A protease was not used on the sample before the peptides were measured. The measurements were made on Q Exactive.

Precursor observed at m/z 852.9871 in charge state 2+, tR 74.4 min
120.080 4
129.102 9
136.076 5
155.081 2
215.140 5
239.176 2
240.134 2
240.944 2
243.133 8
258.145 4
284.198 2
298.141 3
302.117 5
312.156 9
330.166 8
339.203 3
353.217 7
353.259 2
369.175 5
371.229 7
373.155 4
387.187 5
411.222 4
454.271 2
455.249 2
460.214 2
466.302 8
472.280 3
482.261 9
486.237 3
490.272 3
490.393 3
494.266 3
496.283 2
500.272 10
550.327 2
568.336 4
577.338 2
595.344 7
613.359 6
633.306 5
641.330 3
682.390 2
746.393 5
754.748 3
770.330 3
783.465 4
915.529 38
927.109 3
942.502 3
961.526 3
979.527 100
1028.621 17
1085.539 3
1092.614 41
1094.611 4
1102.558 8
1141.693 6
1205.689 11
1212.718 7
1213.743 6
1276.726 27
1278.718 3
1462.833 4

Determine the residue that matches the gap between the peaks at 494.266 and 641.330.
They sit 147.064 apart, and that matches phenylalanine (F) (residue mass 147.068).

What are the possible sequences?
LESVAILPQLFM(ox)ISK (confident, 99%)

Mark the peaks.
* 120.08 = Imm-F
* 129.10 = y1-H2O
* 215.14 = a2
* 240.13 = int. SVA-H2O
* 243.13 = b2
* 258.15 = int. SVA
* 284.20 = int. VAI
* 312.16 = b3-H2O
* 330.17 = b3
* 339.20 = int. LPQ
* 371.23 = int. SVAI
* 387.19 = int. ESVA
* 411.22 = b4-H2O
* 482.26 = b5-H2O
* 490.27 = y8++
* 494.27 = y4
* 500.27 = b5
* 577.34 = y5-CH4SO
* 595.34 = b6-H2O
* 613.36 = b6
* 633.31 = int. PQLFM(ox)
* 641.33 = y5
* 746.39 = int. PQLFM(ox)I
* 915.53 = y8-CH4SO
* 961.53 = y8-H2O
* 979.53 = y8
* 1092.61 = y9
* 1141.69 = y10-CH4SO
* 1205.69 = y10
* 1276.73 = y11
* 1462.83 = y13

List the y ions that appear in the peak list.
y4, y5, y8, y9, y10, y11 and y13.

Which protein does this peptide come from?
ER lumen protein-retaining receptor 2 (KDELR2, P33947), residues 126 to 140 (shared; other genes: 1).